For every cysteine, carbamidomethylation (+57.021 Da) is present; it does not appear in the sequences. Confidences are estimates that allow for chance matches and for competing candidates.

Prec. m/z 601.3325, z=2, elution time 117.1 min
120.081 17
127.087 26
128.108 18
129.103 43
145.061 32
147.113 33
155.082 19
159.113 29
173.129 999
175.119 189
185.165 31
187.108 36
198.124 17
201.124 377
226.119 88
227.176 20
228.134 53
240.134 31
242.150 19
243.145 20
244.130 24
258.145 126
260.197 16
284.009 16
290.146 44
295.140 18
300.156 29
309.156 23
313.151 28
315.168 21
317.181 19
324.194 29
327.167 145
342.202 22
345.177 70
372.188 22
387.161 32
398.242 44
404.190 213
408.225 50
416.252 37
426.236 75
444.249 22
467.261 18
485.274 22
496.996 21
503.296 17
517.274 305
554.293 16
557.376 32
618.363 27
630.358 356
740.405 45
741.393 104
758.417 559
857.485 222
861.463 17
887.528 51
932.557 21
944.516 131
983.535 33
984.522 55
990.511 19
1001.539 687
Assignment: SLGSVQLINDR
Est. probability: 70%
Could also be: SLGSVQLINN(+0.98)R (prob. 20%)
Observed mass: 1200.650 Da
Assigned peaks for the first candidate: 145.061 = internal GS, 159.113 = internal SV-CO, 173.129 = a2, 175.119 = y1, 187.108 = internal SV, 201.124 = b2, 226.119 = internal GSV-H2O, 227.176 = internal LI, 228.134 = internal VQ, 240.134 = b3-H2O, 242.150 = internal QL, 244.130 = internal GSV, 258.145 = b3, 290.146 = y2, 315.168 = internal SVQ, 317.181 = a4, 327.167 = b4-H2O, 345.177 = b4, 372.188 = internal GSVQ, 387.161 = y3-NH3, 404.190 = y3, 416.252 = a5, 426.236 = b5-H2O, 444.249 = b5, 517.274 = y4, 554.293 = b6-H2O, 630.358 = y5, 740.405 = y6-H2O, 741.393 = y6-NH3, 758.417 = y6, 857.485 = y7, 944.516 = y8, 983.535 = y9-H2O, 1001.539 = y9

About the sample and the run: Derived from Homo sapiens. The sample: strain: HEK293T; material: cells; method: Q Exactive, data-dependent MS/MS. The protease here was trypsin. The fragmentation method was HCD.